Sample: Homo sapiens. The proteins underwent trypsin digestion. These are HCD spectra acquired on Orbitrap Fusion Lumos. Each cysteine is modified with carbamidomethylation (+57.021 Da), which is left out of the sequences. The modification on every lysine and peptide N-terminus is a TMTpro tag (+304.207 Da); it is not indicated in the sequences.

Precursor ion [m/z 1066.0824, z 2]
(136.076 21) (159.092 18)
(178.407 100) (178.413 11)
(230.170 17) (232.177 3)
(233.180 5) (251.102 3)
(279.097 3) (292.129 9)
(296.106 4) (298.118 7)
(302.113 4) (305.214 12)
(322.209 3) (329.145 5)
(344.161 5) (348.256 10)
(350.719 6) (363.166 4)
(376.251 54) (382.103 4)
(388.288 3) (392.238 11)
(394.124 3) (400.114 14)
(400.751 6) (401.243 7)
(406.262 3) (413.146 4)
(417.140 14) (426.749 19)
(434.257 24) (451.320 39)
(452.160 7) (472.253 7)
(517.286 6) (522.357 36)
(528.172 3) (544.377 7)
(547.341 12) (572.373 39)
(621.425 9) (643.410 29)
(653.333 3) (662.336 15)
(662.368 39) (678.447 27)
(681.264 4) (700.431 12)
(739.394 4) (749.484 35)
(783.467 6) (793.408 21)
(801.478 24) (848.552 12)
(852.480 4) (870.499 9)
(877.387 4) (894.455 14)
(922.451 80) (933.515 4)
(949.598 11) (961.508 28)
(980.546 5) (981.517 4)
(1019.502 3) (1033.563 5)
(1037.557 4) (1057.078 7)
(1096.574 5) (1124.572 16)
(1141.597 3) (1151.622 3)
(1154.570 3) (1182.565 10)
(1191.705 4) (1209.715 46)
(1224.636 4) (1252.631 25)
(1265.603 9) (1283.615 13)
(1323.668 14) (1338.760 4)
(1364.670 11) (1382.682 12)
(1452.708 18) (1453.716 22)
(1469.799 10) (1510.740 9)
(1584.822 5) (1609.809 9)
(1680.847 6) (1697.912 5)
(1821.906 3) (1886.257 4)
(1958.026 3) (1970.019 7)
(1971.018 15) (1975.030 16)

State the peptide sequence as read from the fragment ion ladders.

Since the precursor at m/z 1066.0824 has charge 2+, its neutral mass is 2130.150 Da.

y-ion series, C-terminus onward, starting at 19.018 (water plus a proton):
y1 451.320: +432.302 = K(+304.21)
y2 522.357: +71.037 = A
y3 621.425: +99.068 = V
y4 678.447: +57.022 = G
y5 749.484: +71.037 = A
y6 848.552: +99.068 = V
y7 949.598: +101.046 = T
y9 1209.715: +260.117 = a gap that fits L/I + M(+15.99), or P + Y (order open)
y10 1338.760: +129.045 = E
y11 1469.799: +131.039 = M
y12 1584.822: +115.023 = D
y13 1697.912: +113.090 = L/I
Step from the last y ion to MH+: 433.25 = E with the terminal +304.21

b ladder as read from the N-terminus, with a proton (1.007) as the base:
b1 434.257: +433.250 = E with the terminal +304.21
b2 547.341: +113.084 = L/I
b3 662.368: +115.027 = D
b4 793.408: +131.040 = M
b5 922.451: +129.043 = E
b6 1019.502: +97.051 = P
b7 1182.565: +163.063 = Y
b8 1283.615: +101.050 = T
b9 1382.682: +99.067 = V
b10 1453.716: +71.034 = A
b11 1510.740: +57.024 = G
b12 1609.809: +99.069 = V
b13 1680.847: +71.038 = A
Taking water and the last b ion from MH+ leaves 432.30 = K(+304.21)

For the matched peptide, ELDMEPYTVAGVAK, the calculated mass is 2130.153 Da. The masses do not tell L from I, so that choice is not read from the ladders.

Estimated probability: 0.99
What each peak is: imm. Y 136.076; intact tag 305.214; a1+ 406.262; b1+ 434.257; y1+ 451.320; y2+ 522.357; b2+ 547.341; y3+ 621.425; b3+ 662.368; y4+ 678.447; y5+ 749.484; b4+ 793.408; y6+ 848.552; a5+ 894.455; b5+ 922.451; y7+ 949.598; b6+ 1019.502; p-H2O++ 1057.078; a7+ 1154.570; b7+ 1182.565; y9-H2O+ 1191.705; y9+ 1209.715; b8-H2O+ 1265.603; b8+ 1283.615; y10+ 1338.760; b9-H2O+ 1364.670; b9+ 1382.682; b10+ 1453.716; y11+ 1469.799; b11+ 1510.740; y12+ 1584.822; b12+ 1609.809; b13+ 1680.847; y13+ 1697.912